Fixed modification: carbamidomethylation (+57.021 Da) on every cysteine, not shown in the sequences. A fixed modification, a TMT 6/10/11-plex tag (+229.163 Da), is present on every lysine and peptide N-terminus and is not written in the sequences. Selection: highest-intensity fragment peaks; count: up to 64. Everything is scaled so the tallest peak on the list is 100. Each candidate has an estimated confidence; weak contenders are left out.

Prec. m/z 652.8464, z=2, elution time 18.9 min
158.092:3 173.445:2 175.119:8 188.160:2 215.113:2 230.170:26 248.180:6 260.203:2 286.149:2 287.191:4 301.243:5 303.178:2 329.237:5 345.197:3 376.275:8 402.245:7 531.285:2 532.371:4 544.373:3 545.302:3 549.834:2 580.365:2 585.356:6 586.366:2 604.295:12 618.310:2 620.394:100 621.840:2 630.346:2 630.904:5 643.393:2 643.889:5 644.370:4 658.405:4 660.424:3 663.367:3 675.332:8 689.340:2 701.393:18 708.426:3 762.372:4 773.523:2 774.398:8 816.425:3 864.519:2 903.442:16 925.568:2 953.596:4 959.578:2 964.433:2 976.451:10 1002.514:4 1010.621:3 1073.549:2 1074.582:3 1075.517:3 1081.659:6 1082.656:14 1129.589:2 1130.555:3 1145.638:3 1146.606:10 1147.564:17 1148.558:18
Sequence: VCDAVEVAGR, probability 0.99
Mods: only the fixed ones; Monoisotopic mass: 1303.6757 Da; Matched intensity: 33%; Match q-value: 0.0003; Observed mass: 1303.678 Da; Stretches of unproven order: none
Identified fragments:
175.119 y1
303.178 y3
402.245 y4
531.285 y5
701.393 y7
816.425 y8
976.451 y9
329.237 b1
604.295 b3
675.332 b4
774.398 b5
903.442 b6
1002.514 b7
1073.549 b8
158.092 y1-NH3
215.113 y2-NH3
286.149 y3-NH3
301.243 a1
230.170 intact tag

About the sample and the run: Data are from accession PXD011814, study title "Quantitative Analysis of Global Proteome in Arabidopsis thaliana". Origin (species): Arabidopsis thaliana. Conditions of this sample: material: seedling. The protease used was trypsin. Tandem mass spectra were obtained on Q Exactive by means of HCD fragmentation.